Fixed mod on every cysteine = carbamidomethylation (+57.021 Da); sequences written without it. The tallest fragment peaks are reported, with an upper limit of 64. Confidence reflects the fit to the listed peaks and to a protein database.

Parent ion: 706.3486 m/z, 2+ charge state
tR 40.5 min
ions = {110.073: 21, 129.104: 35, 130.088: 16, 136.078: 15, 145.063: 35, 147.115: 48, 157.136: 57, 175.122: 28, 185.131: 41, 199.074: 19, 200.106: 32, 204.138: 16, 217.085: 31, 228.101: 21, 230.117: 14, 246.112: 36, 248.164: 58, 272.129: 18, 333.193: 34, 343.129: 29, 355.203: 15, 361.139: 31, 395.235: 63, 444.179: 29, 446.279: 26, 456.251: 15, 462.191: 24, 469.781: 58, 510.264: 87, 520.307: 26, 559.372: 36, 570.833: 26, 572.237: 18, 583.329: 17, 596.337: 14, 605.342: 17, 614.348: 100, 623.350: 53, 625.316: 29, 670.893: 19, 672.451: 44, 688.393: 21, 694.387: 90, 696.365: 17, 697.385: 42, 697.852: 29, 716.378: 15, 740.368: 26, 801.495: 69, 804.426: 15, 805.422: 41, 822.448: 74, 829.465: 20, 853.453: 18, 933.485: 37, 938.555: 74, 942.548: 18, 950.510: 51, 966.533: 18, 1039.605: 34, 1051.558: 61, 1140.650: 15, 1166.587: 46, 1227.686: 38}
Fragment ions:
y1	147.115
y2	248.164
y3	395.235
y4	510.264
y5	623.350
y6	694.387
y7	822.448
y8	950.510
y9	1051.558
y10	1166.587
b2	145.063
b3	246.112
b4	361.139
b5	462.191
y1-H2O	129.104
y1-NH3	130.088
y5-H2O	605.342
y7-NH3	805.422
y8-NH3	933.485
y11-H2O(2+)	625.316
b3-H2O	228.101
b4-H2O	343.129
b5-H2O	444.179
b6-H2O	572.237
AL-CO internal	157.136
AL internal	185.131
TD-H2O internal	199.074
QA internal	200.106
TD internal	217.085
TQ internal	230.117
Proposed peptide: SGTDTQQALDFTK (confidence 99%)
Calculated mass: 1410.6627 Da | Error: +14.1 ppm | Intensity explained: 55% | Bond coverage: 11 of 12 | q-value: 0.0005 | Species: Brochothrix thermosphacta | Cleavage: one end was not made by the enzyme

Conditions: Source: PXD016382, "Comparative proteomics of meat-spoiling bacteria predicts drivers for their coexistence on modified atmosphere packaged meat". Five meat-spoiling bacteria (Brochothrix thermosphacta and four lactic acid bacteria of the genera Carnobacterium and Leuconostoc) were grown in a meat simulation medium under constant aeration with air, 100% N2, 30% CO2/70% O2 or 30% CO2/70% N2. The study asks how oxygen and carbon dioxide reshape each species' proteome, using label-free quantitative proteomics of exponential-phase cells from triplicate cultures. The sample: material: bacterial cells; medium: meat simulation medium; time: exponential growth phase. The digestion used trypsin. Run on Q Exactive HF-X, fragmented with HCD.